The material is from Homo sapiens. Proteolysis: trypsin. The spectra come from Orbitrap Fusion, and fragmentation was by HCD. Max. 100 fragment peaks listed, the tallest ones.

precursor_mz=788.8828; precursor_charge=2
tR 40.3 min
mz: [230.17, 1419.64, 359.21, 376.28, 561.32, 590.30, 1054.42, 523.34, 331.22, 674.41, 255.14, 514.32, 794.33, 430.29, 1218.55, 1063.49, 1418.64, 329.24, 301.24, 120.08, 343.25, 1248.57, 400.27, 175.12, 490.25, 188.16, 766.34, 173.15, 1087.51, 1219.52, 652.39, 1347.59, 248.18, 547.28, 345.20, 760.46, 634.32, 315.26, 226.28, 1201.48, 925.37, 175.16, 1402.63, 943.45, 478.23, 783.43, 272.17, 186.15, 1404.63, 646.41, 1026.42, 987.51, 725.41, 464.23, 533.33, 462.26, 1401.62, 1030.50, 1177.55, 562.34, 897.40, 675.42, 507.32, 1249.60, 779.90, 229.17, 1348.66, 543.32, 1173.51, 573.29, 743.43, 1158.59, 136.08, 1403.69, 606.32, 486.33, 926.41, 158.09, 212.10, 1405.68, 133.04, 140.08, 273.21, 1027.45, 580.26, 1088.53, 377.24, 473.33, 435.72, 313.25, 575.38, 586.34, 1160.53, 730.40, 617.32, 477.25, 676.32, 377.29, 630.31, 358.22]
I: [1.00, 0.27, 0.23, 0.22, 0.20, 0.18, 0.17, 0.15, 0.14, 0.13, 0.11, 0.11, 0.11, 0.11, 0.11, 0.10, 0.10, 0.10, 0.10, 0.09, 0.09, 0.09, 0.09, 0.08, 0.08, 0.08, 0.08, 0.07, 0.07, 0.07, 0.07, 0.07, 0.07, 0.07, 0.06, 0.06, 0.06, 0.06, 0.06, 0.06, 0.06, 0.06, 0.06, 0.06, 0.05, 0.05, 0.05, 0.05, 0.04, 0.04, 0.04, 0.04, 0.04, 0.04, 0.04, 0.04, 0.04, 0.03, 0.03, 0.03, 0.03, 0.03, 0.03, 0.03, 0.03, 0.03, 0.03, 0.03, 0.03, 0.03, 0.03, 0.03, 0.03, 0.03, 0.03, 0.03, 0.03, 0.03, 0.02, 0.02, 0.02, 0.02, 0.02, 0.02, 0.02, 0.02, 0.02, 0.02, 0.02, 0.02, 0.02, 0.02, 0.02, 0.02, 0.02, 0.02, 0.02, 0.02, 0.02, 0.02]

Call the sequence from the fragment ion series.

In neutral form, the 2+ precursor at m/z 788.8828 has a mass of 1575.751 Da.

y ladder (C-terminus first), start = water + proton (19.018):
y1 376.28: +357.26 = K(+229.16)
y2 523.34: +147.06 = F
y3 652.39: +129.05 = E
y4 783.43: +131.04 = M
y5 943.45: +160.02 = C(+57.02)
y7 1087.51: +144.06 = a mass that would fit G + S
y8 1218.55: +131.04 = M
Remainder from the last y ion to MH+: 358.21 = E with the terminal +229.16

Start at 1.007 (a proton) and follow the b series from the N-terminus:
b1 359.21: +358.20 = E with the terminal +229.16
b2 490.25: +131.04 = M
b3 547.28: +57.03 = G
b5 794.33: +247.05 = a mass that would fit C(+57.02) + S
b6 925.37: +131.04 = M
b7 1054.42: +129.05 = E
b8 1201.48: +147.06 = F
Whole peptide (MH+, less water) minus the last b ion: 357.27 = K(+229.16)

From b 547.28, y 943.45 and the neutral mass: 87.04 = S

The peptide that matches is (+229.16)-EMGSC(+57.02)MEFK(+229.16), with a calculated mass of 1575.750 Da.

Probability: 99%
Peak labels:
ion	m/z
Imm-F	120.08
Imm-C(cam)	133.04
tag ion	230.17
a1	331.22
b1	359.21
y1	376.28
a2	462.26
b2	490.25
y2	523.34
b3	547.28
y3	652.39
a5	766.34
y4	783.43
b5	794.33
b6	925.37
y5	943.45
a7	1026.42
y6	1030.50
b7	1054.42
y7	1087.51
b8	1201.48
y8	1218.55